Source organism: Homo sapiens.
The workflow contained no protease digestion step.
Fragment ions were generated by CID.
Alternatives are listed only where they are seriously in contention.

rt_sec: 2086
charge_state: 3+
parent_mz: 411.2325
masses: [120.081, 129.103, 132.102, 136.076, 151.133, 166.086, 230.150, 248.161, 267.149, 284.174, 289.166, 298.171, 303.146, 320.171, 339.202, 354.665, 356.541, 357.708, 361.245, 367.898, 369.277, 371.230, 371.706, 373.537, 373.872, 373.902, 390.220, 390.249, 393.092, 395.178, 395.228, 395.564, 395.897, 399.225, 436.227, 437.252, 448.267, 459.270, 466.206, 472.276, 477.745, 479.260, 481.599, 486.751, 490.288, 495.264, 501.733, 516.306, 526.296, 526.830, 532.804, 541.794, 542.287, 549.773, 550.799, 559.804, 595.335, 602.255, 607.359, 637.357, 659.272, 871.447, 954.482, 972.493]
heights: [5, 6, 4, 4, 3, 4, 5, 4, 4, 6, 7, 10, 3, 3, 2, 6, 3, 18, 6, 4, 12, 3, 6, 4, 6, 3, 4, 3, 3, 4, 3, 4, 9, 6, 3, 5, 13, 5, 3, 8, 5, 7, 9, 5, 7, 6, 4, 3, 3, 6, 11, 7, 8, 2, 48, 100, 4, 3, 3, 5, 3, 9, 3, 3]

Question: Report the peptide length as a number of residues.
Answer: Number of residues: 9.

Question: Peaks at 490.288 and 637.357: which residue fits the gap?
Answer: Observed difference: 147.069. Matching residue: phenylalanine (F). Residue mass: 147.068.

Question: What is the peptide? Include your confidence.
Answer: YRKFFETKL
ID confidence: very strong, 99%

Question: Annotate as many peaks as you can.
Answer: 120.081 is imm. F; 132.102 is y1; 136.076 is imm. Y; 289.166 is b4-H2O^2; 298.171 is b4^2; 303.146 is b2-NH3; 320.171 is b2; 361.245 is y3; 371.706 is b5^2; 436.227 is b6^2; 448.267 is b3; 472.276 is y4-H2O; 477.745 is b7-H2O^2; 486.751 is b7^2; 490.288 is y4; 526.296 is y8-NH3^2; 541.794 is b8-H2O^2; 542.287 is b8-NH3^2; 550.799 is b8^2; 595.335 is b4; 637.357 is y5; 871.447 is b6; 954.482 is b7-H2O; 972.493 is b7

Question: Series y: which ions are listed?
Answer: y1, y3, y4 and y5.

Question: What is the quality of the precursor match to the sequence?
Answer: -0.3 ppm, based on a calculated m/z of 411.2326.